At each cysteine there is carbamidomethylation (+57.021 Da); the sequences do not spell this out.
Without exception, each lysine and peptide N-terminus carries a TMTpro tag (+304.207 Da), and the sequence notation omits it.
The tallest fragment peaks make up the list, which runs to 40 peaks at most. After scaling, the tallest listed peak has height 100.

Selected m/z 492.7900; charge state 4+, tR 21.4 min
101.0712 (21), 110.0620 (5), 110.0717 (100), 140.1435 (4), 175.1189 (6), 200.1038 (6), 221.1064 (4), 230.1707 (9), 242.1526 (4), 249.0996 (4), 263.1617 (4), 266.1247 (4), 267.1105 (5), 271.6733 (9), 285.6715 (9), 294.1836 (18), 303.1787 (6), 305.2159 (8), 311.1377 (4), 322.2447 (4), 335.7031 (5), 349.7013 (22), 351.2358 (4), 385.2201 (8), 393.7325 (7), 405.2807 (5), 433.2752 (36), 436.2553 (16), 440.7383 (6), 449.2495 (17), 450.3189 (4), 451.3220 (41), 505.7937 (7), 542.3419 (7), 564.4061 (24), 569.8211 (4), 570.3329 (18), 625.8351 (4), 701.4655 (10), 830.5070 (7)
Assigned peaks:
| m/z | ion |
|---|---|
| 101.0712 | Q immonium |
| 110.0717 | H immonium |
| 200.1038 | int(QA) |
| 242.1526 | int(QL) |
| 249.0996 | int(EH-H2O) |
| 266.1247 | int(HQ) |
| 267.1105 | int(EH) |
| 285.6715 | b2^2 |
| 305.2159 | tag ion |
| 349.7013 | b3^2 |
| 351.2358 | y3^2 |
| 385.2201 | b4^2 |
| 405.2807 | a1 |
| 433.2752 | b1 |
| 440.7383 | b5-NH3^2 |
| 449.2495 | b5^2 |
| 451.3220 | y1 |
| 505.7937 | b6^2 |
| 542.3419 | a2 |
| 564.4061 | y2 |
| 569.8211 | b7^2 |
| 570.3329 | b2 |
| 625.8351 | b8-NH3^2 |
| 701.4655 | y3 |
| 830.5070 | y4 |
Potential peptides:
1. QHQAQLQEHIK (confident)
Calculated mass: 1967.1198 Da
Cleavages seen: 10 of 10
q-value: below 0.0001
Protein: Histone deacetylase 9 (Hdac9, Q99N13)
Protein positions: 78-88
Measured neutral mass: 1967.131 Da

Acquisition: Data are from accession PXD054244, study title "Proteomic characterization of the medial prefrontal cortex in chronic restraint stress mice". Species of origin: Mus musculus. Conditions of this sample: material: medial prefrontal cortex. The digesting enzyme was trypsin. Instrument | Orbitrap Fusion Lumos.